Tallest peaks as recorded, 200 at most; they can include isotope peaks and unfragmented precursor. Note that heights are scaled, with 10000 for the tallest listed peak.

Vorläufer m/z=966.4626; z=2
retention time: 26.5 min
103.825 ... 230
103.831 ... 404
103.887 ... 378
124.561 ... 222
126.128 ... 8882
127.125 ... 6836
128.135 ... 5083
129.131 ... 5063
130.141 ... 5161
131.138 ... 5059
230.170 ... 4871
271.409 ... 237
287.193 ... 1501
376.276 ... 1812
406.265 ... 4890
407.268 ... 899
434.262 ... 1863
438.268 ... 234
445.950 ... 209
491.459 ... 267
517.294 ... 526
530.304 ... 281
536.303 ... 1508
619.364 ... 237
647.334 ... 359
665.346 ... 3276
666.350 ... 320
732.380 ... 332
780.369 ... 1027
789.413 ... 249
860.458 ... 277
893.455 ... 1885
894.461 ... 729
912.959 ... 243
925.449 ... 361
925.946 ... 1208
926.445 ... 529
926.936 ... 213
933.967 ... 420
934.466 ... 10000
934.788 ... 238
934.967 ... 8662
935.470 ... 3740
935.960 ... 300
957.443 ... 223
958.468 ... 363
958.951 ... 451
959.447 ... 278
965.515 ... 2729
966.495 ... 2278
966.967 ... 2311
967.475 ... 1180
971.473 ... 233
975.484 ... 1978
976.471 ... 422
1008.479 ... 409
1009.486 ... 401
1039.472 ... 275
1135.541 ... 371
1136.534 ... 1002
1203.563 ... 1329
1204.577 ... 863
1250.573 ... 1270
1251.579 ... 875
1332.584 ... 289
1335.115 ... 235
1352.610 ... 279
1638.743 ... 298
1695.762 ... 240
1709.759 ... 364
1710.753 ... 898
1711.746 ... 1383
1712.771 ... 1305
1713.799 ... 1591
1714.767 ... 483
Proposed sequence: (+229.16)-GFM(+15.99)TNGADIDEC(+57.02)K(+229.16)
Match confidence: 0.98
Modifications: a TMT 6/10/11-plex tag on the N-terminus, oxidation on M3, carbamidomethylation on C12 and a TMT 6/10/11-plex tag on K13; Calculated mass: 1930.9170 Da; Intensity explained: 76%; Backbone bonds with an ion: 10 of 12; Taxon: Homo sapiens; Order not fixed by the main ion series: M3-T4, G6-A7
Peaks accounted for:
* 934.466 = prec-CH4SO++
* 126.128 = reporter
* 934.967 = prec-CH4SO++ 13C
* 127.125 = reporter
* 130.141 = reporter
* 128.135 = reporter
* 129.131 = reporter
* 131.138 = reporter
* 406.265 = a2
* 230.170 = cleaved tag
* 935.470 = prec-CH4SO++ 13C2
* 665.346 = y3
* 893.455 = y5
* 434.262 = b2
* 376.276 = y1
* 536.303 = y2
* 287.193 = b1
* 1250.573 = y9
* 780.369 = y4
* 1136.534 = y8
* 407.268 = a2 13C
* 1251.579 = y9 13C
* 894.461 = y5 13C
* 517.294 = b3-CH4SO
* 1008.479 = y6
* 1009.486 = y6 13C
* 1135.541 = b9-NH3
* 647.334 = y3-H2O
* 732.380 = b5-CH4SO
* 666.350 = y3 13C
* 1039.472 = b8
* 957.443 = prec-H2O++

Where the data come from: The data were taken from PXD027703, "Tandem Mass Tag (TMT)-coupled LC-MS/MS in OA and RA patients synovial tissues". This one is from Homo sapiens. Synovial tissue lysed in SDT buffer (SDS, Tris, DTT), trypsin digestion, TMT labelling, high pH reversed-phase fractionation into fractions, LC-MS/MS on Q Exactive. Sample details: run type: fraction series; material: synovial tissue; mixed groups: rheumatoid arthritis pools and osteoarthritis pools; extract: high pH reversed-phase peptide fraction. The peptides come from proteins digested with trypsin. MS/MS on Q Exactive, fragmentation by HCD.